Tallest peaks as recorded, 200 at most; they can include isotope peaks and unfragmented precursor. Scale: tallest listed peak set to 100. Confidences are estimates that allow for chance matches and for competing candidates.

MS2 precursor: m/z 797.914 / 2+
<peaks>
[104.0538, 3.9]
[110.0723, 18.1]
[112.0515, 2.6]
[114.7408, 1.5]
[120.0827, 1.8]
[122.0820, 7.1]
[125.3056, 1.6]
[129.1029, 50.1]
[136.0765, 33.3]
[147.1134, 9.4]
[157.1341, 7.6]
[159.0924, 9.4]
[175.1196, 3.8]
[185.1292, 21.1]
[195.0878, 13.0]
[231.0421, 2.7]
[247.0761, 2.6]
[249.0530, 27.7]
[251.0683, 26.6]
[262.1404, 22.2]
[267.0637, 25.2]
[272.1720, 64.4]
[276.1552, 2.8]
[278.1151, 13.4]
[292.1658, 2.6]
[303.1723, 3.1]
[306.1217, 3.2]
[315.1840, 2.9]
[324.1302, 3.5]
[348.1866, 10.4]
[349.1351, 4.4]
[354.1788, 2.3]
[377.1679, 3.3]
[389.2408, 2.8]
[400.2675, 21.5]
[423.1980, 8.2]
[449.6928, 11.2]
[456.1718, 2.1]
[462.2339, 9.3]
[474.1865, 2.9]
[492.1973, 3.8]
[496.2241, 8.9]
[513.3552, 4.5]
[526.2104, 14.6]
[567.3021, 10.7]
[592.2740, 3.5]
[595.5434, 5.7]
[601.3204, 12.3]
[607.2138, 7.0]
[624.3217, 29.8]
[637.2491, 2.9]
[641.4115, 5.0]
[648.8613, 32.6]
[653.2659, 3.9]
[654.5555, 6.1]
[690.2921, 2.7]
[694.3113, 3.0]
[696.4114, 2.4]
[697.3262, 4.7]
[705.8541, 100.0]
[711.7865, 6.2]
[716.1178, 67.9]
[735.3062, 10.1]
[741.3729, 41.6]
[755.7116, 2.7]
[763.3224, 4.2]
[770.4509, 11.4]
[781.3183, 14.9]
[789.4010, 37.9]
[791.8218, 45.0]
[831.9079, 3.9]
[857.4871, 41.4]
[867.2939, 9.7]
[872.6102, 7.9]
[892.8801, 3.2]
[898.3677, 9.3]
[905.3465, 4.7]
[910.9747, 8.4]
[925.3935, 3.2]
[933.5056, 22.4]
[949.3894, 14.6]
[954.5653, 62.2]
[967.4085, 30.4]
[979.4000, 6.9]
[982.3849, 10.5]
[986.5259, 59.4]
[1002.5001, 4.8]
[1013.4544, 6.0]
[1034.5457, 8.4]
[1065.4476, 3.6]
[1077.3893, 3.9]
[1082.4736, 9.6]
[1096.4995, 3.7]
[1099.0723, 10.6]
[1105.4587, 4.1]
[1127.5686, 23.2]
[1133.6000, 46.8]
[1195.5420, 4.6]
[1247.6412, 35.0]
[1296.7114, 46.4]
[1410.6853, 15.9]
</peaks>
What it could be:
1. IAYNFESEQLKPR, confident, 99%
PTMs: none | Monoisotopic mass: 1593.8151 Da | Bond coverage: 12 of 12 | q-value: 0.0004 | Source protein: Major vault protein (GSPATT00038537001, A0CI16) | Position in protein: 446-458 | Stretches of unproven order: none
Explained peaks: 120.08 imm(F) | 136.08 imm(Y) | 157.13 a2 | 175.12 y1 | 185.13 b2 | 272.17 y2 | 278.12 int YN | 348.19 b3 | 400.27 y3 | 462.23 b4 | 474.19 int ESEQ | 513.36 y4 | 567.30 y9^2 | 592.27 b5-NH3 | 624.32 y10^2 | 641.41 y5 | 705.85 y11^2 | 741.37 y12^2 | 770.45 y6 | 789.40 prec-NH3^2 | 857.49 y7 | 986.53 y8 | 1065.45 b9-NH3 | 1082.47 b9 | 1133.60 y9 | 1247.64 y10 | 1410.69 y11
Probable co-eluting peptide: HGEVCPASWKPGQATIKPDIEK, charge 3, m/z 797.74; its peaks: 147.11 y1 | 195.09 b2 | 276.16 y2 | 324.13 b3 | 389.24 y3 | 423.20 b4 | 526.21 b5 | 601.32 y5 | 967.41 b9 | 1296.71 y12

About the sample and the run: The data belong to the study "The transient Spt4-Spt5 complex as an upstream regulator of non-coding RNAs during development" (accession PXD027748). This one is from Paramecium tetraurelia. Protease for the digest: trypsin. Measurements were performed with Q Exactive as the instrument.